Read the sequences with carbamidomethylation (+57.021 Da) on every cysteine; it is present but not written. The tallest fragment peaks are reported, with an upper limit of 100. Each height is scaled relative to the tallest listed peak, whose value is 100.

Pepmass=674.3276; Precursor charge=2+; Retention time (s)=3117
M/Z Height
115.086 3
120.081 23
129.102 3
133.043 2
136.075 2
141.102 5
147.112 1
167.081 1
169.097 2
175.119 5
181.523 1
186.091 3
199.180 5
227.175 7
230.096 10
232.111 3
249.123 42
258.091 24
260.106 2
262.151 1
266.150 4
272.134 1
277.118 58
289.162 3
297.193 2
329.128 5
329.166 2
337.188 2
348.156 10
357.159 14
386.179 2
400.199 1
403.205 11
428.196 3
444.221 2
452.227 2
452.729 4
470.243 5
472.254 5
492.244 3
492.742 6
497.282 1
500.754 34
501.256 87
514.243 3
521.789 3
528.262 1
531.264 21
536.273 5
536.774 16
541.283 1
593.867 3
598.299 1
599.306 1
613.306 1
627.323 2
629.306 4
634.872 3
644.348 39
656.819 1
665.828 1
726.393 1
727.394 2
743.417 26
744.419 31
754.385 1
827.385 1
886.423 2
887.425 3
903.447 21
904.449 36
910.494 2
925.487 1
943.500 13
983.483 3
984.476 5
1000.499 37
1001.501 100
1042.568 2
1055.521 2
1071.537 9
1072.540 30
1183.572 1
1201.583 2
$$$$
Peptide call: FEAPCVLQNNR (0.99)
Modified residues: only the fixed ones
Elemental formula: C57H90N18O18S
Calculated monoisotopic mass: 1346.6401 Da
Precursor error: +0.4 ppm
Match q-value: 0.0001
Precursor neutral mass: 1346.641 Da
Fragment annotation:
m/z 120.081: immonium F
m/z 133.043: immonium C(cam)
m/z 141.102: internal-AP-CO
m/z 169.097: internal-AP
m/z 175.119: y1
m/z 230.096: internal-PC-CO
m/z 232.111: internal-CV-CO
m/z 249.123: a2
m/z 258.091: internal-PC
m/z 260.106: internal-CV
m/z 272.134: y2-NH3
m/z 277.118: b2
m/z 289.162: y2
m/z 329.128: internal-APC
m/z 348.156: b3
m/z 357.159: internal-PCV
m/z 386.179: y3-NH3
m/z 403.205: y3
m/z 428.196: internal-APCV
m/z 452.227: y7^2
m/z 470.243: internal-PCVL
m/z 492.244: y8-NH3^2
m/z 500.754: y8^2
m/z 531.264: y4
m/z 536.273: y9^2
m/z 598.299: internal-PCVLQ
m/z 627.323: y5-NH3
m/z 644.348: y5
m/z 726.393: y6-NH3
m/z 743.417: y6
m/z 886.423: y7-NH3
m/z 903.447: y7
m/z 1000.499: y8
m/z 1071.537: y9

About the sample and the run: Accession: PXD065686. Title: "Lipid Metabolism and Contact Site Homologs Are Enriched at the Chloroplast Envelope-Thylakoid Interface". Taxonomy: Lathyrus oleraceus. Sample details: material: chloroplast membrane fraction; extract: sucrose gradient membrane fraction, in-gel tryptic digest. Protease for the digest: trypsin. The instrument used was Orbitrap Eclipse.